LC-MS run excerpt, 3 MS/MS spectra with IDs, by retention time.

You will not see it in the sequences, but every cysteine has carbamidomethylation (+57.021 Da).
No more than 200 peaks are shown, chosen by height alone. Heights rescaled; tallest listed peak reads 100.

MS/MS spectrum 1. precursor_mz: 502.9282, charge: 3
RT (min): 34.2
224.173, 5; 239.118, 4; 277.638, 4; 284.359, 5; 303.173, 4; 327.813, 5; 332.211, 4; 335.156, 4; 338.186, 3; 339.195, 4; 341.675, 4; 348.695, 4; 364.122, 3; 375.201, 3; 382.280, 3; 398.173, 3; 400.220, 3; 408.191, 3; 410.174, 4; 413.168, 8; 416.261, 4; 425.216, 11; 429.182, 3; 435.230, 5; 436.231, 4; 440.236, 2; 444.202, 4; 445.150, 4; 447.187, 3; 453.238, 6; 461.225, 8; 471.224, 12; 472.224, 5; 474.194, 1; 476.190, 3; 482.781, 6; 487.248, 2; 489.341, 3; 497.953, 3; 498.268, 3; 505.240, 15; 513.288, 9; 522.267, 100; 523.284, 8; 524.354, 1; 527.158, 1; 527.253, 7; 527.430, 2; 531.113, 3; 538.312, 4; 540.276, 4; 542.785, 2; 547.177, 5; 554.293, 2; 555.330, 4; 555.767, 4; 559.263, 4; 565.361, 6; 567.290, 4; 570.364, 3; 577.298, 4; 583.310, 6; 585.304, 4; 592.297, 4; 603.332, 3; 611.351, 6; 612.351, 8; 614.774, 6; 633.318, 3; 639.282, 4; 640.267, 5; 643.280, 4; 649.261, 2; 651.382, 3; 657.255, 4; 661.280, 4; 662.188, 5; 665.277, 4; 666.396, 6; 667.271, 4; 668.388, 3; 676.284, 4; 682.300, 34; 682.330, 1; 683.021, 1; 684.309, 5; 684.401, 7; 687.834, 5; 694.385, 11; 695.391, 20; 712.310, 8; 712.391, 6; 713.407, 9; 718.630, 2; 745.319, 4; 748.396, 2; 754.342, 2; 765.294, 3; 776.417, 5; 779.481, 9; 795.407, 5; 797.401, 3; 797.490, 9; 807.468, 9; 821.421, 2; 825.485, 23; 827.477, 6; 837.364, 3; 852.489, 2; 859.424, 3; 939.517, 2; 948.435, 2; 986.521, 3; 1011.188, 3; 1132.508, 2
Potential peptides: {"KLPSAGGTLCPSYR": 0.90}
Stretches of unproven order: K1-G7, Y13-R14
Assignments: 224.173 = b2-H2O, 338.186 = y2, 408.191 = y3-NH3, 425.216 = y3, 471.224 = internal-PSAGGT, 472.224 = internal-TLCP, 505.240 = y4-NH3, 522.267 = y4, 585.304 = b12 2+, 611.351 = b7, 665.277 = y5-NH3, 682.300 = y5, 684.401 = a8, 694.385 = b8-H2O, 712.391 = b8, 797.490 = a9, 807.468 = b9-H2O, 825.485 = b9

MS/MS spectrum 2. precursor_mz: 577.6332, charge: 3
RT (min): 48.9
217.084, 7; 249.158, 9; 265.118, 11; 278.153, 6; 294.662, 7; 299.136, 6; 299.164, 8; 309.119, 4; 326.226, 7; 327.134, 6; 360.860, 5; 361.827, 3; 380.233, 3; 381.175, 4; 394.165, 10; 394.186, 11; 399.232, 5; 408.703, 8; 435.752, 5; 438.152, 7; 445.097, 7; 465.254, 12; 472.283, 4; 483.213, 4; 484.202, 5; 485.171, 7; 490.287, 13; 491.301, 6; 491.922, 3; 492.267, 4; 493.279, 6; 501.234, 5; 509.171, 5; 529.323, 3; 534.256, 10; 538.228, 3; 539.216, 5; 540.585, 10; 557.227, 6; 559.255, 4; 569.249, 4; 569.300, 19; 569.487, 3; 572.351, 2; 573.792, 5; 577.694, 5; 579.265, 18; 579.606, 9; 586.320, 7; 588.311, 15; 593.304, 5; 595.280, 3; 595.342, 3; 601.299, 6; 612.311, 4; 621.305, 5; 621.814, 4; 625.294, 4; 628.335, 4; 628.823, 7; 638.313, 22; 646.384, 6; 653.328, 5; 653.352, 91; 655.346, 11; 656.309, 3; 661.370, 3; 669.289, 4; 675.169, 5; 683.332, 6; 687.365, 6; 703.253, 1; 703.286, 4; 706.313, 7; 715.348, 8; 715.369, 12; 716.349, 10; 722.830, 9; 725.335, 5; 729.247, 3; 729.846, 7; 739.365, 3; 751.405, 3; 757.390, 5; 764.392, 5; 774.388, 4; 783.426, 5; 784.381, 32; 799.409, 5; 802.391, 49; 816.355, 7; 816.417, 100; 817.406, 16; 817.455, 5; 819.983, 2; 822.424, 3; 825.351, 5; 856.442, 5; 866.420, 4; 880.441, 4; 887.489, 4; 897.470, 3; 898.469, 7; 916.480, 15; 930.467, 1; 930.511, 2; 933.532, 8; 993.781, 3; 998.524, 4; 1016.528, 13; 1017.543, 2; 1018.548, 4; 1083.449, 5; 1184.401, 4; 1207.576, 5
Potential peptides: {"SKIQEESLYYETLK": 0.99}
Stretches of unproven order: K2-E5, E11-K14
Assignments: 299.136 = internal-YY-CO, 327.134 = internal-YY, 408.703 = y6 2+, 465.254 = y7 2+, 472.283 = y4-H2O, 490.287 = y4, 557.227 = internal-YYET, 569.300 = b5-NH3, 586.320 = b5, 612.311 = b10-H2O 2+, 621.305 = b10 2+, 653.352 = y5, 687.365 = a6, 715.369 = b6, 784.381 = b7-H2O, 802.391 = b7, 816.417 = y6, 822.424 = y13 2+, 897.470 = b8-H2O, 898.469 = b8-NH3, 998.524 = y8-H2O, 1016.528 = y8

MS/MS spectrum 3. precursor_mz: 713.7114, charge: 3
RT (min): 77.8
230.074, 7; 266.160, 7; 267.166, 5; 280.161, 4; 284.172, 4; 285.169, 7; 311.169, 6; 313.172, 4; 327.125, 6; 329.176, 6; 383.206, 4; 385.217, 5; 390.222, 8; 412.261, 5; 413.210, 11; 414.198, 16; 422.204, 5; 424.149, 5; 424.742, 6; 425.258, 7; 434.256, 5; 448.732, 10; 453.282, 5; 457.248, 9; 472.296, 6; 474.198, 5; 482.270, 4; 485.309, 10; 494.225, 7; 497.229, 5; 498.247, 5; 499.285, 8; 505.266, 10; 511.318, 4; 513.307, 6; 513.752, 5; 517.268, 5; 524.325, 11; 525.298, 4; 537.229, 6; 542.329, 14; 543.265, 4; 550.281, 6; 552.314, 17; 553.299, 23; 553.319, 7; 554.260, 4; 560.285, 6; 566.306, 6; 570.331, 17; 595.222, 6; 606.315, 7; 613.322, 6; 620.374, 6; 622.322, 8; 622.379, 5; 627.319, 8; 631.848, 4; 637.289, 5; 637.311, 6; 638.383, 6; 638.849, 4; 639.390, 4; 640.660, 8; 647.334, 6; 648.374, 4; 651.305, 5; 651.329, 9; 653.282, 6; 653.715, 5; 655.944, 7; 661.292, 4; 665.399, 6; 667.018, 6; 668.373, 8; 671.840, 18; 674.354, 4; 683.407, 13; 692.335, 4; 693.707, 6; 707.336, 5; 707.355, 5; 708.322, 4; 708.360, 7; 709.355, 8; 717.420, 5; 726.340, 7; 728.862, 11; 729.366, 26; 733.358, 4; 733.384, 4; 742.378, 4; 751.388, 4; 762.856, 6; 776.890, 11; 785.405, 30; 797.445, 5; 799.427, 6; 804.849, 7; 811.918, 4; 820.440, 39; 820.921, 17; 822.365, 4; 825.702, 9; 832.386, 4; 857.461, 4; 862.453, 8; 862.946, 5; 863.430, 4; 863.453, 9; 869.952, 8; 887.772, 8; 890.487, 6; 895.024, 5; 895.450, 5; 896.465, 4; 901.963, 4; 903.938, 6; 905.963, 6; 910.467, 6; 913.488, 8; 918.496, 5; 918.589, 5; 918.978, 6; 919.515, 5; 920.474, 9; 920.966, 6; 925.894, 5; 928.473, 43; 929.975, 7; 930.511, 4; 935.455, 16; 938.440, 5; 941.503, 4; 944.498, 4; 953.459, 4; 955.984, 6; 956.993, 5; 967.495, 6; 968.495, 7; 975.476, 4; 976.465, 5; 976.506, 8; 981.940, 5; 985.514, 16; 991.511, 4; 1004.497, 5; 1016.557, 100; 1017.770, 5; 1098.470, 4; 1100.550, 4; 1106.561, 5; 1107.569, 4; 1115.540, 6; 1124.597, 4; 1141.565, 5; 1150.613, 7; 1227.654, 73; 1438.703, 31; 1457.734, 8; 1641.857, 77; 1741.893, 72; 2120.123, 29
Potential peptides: {"GLLNTAINDPNPVLFFEHK": 0.99}
Stretches of unproven order: G1-L3, P10-N11, H18-K19
Assignments: 266.160 = y2-H2O, 284.172 = y2, 413.210 = y3, 414.198 = internal-AIND, 482.270 = b5-NH3, 499.285 = b5, 542.329 = a6, 543.265 = y4-NH3, 552.314 = b6-H2O, 553.299 = b6-NH3, 553.319 = b6-H2O isotope, 560.285 = y4, 570.331 = b6, 665.399 = b7-H2O, 668.373 = internal-PNPVLF, 671.840 = y11 2+, 683.407 = b7, 707.355 = y5, 728.862 = y12 2+, 776.890 = y13-NH3 2+, 785.405 = y13 2+, 797.445 = b8, 811.918 = y14-H2O 2+, 820.440 = y6, 820.921 = y14 2+, 862.453 = y15-H2O 2+, 895.450 = b9-NH3, 919.515 = y7, 928.473 = y16 2+, 976.506 = y17-NH3 2+, 991.511 = b10-H2O, 1016.557 = y8, 1106.561 = b11-NH3, 1107.569 = b11-NH3 isotope, 1227.654 = y10, 1438.703 = y12-H2O, 1741.893 = y15

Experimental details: The sample comes from Flavobacterium johnsoniae. Experimental condition: medium: CYE medium. Proteolytic enzyme: trypsin. Instrument = timsTOF Pro.